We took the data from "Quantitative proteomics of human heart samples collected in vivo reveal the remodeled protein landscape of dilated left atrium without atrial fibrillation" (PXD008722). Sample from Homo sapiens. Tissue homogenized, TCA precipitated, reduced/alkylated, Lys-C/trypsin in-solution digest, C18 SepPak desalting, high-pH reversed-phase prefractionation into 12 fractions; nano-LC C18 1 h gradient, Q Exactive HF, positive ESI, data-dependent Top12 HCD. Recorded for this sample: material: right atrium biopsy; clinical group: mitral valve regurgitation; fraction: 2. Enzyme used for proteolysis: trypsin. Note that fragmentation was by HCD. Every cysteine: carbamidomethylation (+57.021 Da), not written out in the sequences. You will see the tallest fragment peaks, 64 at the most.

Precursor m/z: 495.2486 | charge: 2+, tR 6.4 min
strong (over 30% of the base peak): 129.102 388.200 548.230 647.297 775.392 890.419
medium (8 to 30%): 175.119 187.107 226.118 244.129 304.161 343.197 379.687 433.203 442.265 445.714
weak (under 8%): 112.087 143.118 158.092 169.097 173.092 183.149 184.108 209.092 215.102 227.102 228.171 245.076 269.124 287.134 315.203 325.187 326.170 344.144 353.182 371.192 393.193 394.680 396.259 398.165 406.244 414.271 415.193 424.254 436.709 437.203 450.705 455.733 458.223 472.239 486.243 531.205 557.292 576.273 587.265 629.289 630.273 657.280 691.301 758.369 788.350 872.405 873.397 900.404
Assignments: y1 +R (175.119), y2 +E (304.161), y3 +E (433.203), y4 +D (548.230), y5 +V (647.297), y6 +K (775.392), y6²⁺ (388.200), y7 +D (890.419), y7²⁺ (445.714), b2 +VD (215.102), b3 +K (343.197), b4 +V (442.265), b5 +D (557.292), y1-NH3 (158.092), y2-NH3 (287.134), y3-H2O (415.193), y4-NH3 (531.205), y5-H2O (629.289), y5-NH3 (630.273), y6-NH3 (758.369), y6-NH3²⁺ (379.687), y7-H2O (872.405), y7-NH3 (873.397), y7-H2O²⁺ (436.709), y7-NH3²⁺ (437.203), b3-H2O (325.187), b3-NH3 (326.170), b4-H2O (424.254), a2 (187.107), a3 (315.203), a4 (414.271), precursor-H2O²⁺ (486.243), internal KV (228.171), internal DK (244.129), internal DE (245.076), internal VDE (344.144), internal DKVD (458.223), internal KVDE (472.239), immonium R-NH3 (112.087)
First choice: VDKVDEER
Confidence in the match: 0.99
Modified residues: none
Precursor error: +0.1 ppm
Cleavages seen: 7 of 7
Protein match: Troponin I, cardiac muscle (TNNI3, P19429)
Position in protein: 104-111
Observed mass: 988.483 Da
Residues whose order the peaks leave open: none